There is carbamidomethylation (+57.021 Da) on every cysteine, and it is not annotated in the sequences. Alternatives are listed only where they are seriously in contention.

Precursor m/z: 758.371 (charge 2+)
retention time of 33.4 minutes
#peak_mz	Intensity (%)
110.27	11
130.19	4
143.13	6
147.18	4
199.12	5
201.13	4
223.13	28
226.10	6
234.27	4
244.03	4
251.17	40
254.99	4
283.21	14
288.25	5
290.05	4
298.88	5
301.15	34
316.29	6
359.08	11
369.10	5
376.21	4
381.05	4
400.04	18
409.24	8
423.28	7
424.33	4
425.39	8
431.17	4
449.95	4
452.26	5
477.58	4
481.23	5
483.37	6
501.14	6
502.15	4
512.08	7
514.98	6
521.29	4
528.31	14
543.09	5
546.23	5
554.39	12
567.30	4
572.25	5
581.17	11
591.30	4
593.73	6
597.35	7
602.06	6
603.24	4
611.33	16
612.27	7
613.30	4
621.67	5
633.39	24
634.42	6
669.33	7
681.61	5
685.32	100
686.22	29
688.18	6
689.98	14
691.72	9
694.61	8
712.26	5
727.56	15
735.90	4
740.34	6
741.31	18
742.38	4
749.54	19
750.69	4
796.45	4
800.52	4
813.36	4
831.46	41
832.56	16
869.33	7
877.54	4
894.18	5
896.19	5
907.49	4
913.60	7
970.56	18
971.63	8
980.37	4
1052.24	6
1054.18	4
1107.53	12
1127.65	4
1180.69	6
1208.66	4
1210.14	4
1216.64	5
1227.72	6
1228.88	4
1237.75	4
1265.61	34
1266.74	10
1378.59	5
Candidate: HLGTHGLDPYSYR, 99%
Mods: none | Elemental formula: C68H98N20O20 | Calculated monoisotopic mass: 1514.7266 Da | Backbone bonds with an ion: 6 of 12 | Observed mass: 1514.727 Da
Explained peaks:
- 685.32: y5
- 831.46: b8
- 251.17: b2
- 1265.61: y11
- 686.22: y5 isotope
- 223.13: a2
- 633.39: y11^2
- 749.54: prec-H2O^2
- 970.56: y8
- 832.56: b8 isotope
- 528.31: b5-H2O
- 689.98: y12^2
- 1107.53: y9
- 554.39: y9^2
- 1266.74: y11 isotope
- 409.24: b4
- 971.63: y8 isotope
- 546.23: b5
- 813.36: b8-H2O
- 1208.66: y10

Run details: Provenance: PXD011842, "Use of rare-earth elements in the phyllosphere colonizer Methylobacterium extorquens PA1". Organism: Methylorubrum extorquens PA1. Digest: trypsin. Measured on Orbitrap Fusion (HCD). Expect fragment mass errors of up to 0.5 m/z.